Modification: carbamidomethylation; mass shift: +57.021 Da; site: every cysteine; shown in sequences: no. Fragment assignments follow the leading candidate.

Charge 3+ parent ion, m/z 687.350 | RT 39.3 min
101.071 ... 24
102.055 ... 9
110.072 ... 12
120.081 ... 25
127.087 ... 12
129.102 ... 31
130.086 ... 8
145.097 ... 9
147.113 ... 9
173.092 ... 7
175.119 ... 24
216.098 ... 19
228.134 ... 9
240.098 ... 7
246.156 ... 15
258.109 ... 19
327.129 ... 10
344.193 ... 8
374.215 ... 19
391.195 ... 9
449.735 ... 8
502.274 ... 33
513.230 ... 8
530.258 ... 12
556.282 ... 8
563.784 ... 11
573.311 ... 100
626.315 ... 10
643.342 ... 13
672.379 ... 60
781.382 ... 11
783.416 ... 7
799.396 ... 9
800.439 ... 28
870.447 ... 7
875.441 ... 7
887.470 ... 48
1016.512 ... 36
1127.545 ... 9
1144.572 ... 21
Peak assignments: 573.311 y5, 672.379 y6, 887.470 y8, 1016.512 y9, 502.274 y4, 800.439 y7, 175.119 y1, 101.071 imm. Q, 1144.572 y10, 216.098 internal SQ, 374.215 y3, 258.109 internal QE, 246.156 y2, 643.342 b6, 530.258 b5, 563.784 y10-18^2+, 626.315 b6-17, 102.055 imm. E, 1127.545 y10-17, 145.097 a2, 228.134 internal VQ, 799.396 b8-18, 513.230 b5-17, 344.193 b3, 556.282 y5-17, 449.735 b9-18^2+, 870.447 y8-17, 173.092 b2, 783.416 y7-17, 240.098 internal QE-18
Best candidate: TAK[Carbamyl]DALSSVQESQVAQQAR
How sure: likely
Also possible: [Carbamyl]-TAKDALSSVQESQVAQQAR [long shot]
Source protein: Apolipoprotein C-III (APOC3, P02656) | Residues: 42-60 | Taxon: Homo sapiens | Precursor neutral mass: 2059.028 Da

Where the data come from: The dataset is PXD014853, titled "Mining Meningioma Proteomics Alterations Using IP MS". This sample is of Homo sapiens origin. Tumor tissue lysate precleared on Protein G beads, immunoprecipitated with antibody-conjugated beads against ANXA2, complex separated by SDS-PAGE, trypsin digested; LC-MS/MS on Q Exactive Orbitrap, analyzed in Proteome Discoverer. Sample conditions: material: brain tumor tissue lysate; treatment: immunoprecipitation with anti-ANXA2 antibody; extract: ANXA2 immunoprecipitate, SDS-PAGE separated. Digest: trypsin. Mass spectrometer Q Exactive, fragmentation HCD.